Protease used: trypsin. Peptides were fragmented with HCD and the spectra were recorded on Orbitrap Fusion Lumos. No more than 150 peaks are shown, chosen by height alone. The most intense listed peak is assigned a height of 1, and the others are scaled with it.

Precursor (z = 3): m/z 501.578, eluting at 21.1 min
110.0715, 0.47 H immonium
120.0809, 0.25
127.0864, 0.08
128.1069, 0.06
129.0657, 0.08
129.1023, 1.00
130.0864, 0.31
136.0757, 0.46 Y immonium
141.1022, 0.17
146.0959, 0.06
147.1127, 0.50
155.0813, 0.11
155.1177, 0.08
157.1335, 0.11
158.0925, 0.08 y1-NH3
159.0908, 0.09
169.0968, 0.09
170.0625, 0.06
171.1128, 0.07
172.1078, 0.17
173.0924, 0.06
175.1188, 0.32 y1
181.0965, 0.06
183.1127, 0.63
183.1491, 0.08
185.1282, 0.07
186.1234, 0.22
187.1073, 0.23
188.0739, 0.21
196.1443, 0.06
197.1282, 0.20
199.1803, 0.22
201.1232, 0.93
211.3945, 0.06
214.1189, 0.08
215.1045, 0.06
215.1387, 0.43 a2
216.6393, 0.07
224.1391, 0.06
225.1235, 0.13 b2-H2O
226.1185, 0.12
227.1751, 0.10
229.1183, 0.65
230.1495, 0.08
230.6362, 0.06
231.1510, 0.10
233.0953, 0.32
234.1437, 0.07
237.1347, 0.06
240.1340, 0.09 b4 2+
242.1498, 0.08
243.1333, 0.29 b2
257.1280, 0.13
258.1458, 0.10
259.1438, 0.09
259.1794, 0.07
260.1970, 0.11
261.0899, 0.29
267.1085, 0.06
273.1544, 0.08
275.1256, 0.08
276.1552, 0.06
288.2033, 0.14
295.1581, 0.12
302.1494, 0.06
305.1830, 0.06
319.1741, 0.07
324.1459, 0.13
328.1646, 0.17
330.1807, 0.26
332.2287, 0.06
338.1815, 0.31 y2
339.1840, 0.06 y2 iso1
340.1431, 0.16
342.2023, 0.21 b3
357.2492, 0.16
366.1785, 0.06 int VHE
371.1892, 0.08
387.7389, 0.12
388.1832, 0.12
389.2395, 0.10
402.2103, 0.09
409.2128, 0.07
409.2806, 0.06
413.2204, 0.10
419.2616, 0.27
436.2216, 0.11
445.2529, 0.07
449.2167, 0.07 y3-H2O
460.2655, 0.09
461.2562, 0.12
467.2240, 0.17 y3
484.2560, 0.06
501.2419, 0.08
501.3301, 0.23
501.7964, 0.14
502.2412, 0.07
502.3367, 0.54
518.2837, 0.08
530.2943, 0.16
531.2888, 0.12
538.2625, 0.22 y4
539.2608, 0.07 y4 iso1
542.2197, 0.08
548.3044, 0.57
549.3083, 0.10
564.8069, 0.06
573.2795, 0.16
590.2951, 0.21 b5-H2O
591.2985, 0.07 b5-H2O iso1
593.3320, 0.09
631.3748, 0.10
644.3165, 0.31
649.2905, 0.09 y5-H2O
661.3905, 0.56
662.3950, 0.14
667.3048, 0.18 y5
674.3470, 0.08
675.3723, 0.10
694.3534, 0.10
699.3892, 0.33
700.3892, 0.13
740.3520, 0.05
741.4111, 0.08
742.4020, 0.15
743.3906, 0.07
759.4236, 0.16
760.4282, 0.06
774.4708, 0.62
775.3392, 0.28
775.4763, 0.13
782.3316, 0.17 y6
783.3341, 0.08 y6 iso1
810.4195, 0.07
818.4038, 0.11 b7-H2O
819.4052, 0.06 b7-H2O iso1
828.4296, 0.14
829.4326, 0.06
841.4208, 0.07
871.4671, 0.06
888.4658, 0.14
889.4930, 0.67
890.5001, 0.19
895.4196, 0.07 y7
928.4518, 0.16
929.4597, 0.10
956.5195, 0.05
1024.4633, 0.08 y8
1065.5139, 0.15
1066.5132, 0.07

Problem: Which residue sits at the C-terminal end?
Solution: Arginine, written R.

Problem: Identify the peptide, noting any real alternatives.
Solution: Q[Deamidated]LVHELDEAEYR
Match confidence: 85%
Not ruled out: QLVHELDEAEYR at M+1 - 10%
Deamidation and a 13C precursor both add about 1 Da.